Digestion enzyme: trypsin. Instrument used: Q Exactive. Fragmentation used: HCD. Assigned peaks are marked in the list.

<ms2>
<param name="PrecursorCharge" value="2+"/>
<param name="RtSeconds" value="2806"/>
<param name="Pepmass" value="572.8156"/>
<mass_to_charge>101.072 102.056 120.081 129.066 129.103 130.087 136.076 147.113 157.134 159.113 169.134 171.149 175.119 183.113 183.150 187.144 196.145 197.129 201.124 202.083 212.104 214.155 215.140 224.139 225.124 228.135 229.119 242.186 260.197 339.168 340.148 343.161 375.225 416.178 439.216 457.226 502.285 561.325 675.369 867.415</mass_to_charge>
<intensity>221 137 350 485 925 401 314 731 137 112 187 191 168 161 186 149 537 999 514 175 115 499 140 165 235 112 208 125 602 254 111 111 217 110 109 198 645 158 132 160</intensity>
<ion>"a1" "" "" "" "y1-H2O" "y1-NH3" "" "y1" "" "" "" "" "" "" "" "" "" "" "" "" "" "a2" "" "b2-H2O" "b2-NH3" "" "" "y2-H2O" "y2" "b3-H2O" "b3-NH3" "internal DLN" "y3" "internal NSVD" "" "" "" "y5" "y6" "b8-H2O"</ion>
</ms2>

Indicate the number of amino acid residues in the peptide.
Residues: 10.

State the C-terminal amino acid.
Lysine (K)

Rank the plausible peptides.
  QIDLNSVDLK, 0.99

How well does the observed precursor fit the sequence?
The calculated value is m/z 572.8141, and the resulting error is +2.7 ppm.

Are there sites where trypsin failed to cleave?
There are none.